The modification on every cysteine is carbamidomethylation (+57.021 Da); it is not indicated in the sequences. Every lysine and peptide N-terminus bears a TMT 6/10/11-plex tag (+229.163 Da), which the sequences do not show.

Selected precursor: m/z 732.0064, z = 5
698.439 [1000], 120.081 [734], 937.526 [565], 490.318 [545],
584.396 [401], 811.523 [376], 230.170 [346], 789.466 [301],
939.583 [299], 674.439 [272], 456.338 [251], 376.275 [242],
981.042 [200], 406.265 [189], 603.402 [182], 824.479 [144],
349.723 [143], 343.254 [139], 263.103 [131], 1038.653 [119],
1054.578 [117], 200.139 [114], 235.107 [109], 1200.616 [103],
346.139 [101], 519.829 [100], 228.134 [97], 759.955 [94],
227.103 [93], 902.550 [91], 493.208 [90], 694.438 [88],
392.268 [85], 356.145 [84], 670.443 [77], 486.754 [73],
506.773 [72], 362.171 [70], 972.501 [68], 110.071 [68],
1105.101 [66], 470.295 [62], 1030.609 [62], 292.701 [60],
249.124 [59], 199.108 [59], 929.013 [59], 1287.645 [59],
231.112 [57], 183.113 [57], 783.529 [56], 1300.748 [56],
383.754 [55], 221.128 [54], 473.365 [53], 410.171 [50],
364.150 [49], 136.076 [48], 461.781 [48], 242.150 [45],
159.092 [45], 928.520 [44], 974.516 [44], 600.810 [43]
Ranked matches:
1. ILQNIQVFDFTFSPEEMKQLDALNK, probability 0.99
Formula: C159[13C]12H270N35[15N]3O47S
Organism: Mus musculus
Observed mass: 3654.996 Da
Residues whose order the peaks leave open: F8-D9, P14-E15
Peak annotations: y1 at 376.275, y2 at 490.318, y3 at 603.402, y4 at 674.439, y5 at 789.466, y6 at 902.550, y7 at 1030.609, y8^2+ at 694.438, y9^2+ at 759.955, y10^2+ at 824.479, y12^2+ at 937.526, y13^2+ at 981.042, y14^2+ at 1054.578, y15^2+ at 1105.101, b1 at 343.254, b2 at 456.338, b3 at 584.396, b4 at 698.439, b5 at 811.523, b6 at 939.583, b7 at 1038.653, b9 at 1300.748, y12-H2O^2+ at 928.520, y12-NH3^2+ at 929.013, a4 at 670.443, a5 at 783.529, PE-CO internal at 199.108, NI-CO internal at 200.139, FT-CO internal at 221.128, PE internal at 227.103, NI internal at 228.134, FT-H2O internal at 231.112, FS internal at 235.107, LQ internal at 242.150, FT internal at 249.124, FD internal at 263.103, DFT-H2O internal at 346.139, PEE internal at 356.145, VFD internal at 362.171, DFT internal at 364.150, FDF internal at 410.171, PEEMKQ internal at 972.501, immonium F at 120.081, intact tag at 230.170

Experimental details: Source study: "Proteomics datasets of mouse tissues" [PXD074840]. Taxonomy: Mus musculus. Sample details: strain: C57BL/6N; sex: male and female mixed in TMT set. Protease for the digest: trypsin. The instrument was Orbitrap Exploris 240, and the fragmentation method was HCD.